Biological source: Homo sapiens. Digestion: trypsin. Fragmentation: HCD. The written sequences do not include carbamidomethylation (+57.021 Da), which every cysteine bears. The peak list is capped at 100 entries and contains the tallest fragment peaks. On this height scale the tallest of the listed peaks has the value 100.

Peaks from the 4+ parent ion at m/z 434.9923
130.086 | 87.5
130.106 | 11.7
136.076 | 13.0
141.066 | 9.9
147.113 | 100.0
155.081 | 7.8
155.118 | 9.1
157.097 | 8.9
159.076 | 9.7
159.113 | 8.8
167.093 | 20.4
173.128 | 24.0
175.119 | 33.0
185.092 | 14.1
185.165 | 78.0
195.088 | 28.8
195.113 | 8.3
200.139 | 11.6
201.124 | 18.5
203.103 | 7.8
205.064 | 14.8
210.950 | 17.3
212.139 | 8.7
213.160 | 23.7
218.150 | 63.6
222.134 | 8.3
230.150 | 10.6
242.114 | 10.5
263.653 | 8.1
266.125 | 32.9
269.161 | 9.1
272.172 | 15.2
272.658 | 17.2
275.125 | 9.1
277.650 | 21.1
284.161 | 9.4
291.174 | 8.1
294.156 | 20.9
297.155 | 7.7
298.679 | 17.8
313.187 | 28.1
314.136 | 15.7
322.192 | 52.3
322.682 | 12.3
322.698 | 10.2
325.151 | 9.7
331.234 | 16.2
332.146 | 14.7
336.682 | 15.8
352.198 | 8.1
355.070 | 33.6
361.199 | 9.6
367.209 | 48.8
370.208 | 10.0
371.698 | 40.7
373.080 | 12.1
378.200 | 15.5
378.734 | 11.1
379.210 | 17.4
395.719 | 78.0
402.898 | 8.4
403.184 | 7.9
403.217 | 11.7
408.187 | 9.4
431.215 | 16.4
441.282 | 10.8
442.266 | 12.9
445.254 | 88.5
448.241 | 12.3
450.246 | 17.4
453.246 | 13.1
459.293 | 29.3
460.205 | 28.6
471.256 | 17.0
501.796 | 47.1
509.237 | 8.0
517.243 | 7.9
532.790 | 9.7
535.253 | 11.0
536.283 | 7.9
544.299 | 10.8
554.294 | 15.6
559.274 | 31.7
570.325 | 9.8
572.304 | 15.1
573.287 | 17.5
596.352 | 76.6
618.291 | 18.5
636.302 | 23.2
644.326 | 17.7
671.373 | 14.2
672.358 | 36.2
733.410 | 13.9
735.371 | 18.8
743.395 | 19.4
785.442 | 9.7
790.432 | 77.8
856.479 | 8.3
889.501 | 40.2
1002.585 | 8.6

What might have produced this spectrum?
M(+15.99)GTKTTVIVGHHQLAK
Conf.: very strong, 99%
Other contenders: none

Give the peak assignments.
147.113 → y1
445.254 → y8 2+
130.086 → y1-NH3
185.165 → internal VI-CO
395.719 → y7 2+
790.432 → y7
596.352 → y5
218.150 → y2
367.209 → y6 2+
501.796 → y9 2+
889.501 → y8
266.125 → internal HQ
459.293 → y4
195.088 → internal GH
460.205 → internal GHHQ
313.187 → internal QLA
213.160 → internal VI
636.302 → b6
294.156 → internal VGH
167.093 → internal GH-CO
735.371 → b7
201.124 → y2-NH3
618.291 → b6-H2O
298.679 → y5 2+
450.246 → internal HQLA
379.210 → internal HQL
471.256 → b5-CH4SO
431.215 → internal VGHH
331.234 → y3
572.304 → b6-CH4SO
205.064 → b2
332.146 → internal GHH
671.373 → b7-CH4SO
185.092 → internal TT-H2O
733.410 → y6
442.266 → y4-NH3
200.139 → y2-H2O
535.253 → b5
441.282 → y4-H2O
230.150 → y4 2+
242.114 → b3-CH4SO
370.208 → b4-CH4SO
141.066 → b2-CH4SO
159.076 → internal GT
275.125 → internal HH
157.097 → internal VG
1002.585 → y9
403.184 → internal HHQ
517.243 → b5-H2O
203.103 → internal TT

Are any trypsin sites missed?
Cleavage did not occur after K4; the total is 1.

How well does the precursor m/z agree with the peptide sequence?
A theoretical m/z of 434.9924 puts the error at -0.1 ppm.

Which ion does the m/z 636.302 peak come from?
m/z 636.302 = b6; the first 6 residues (MGTKTT), charge 1+.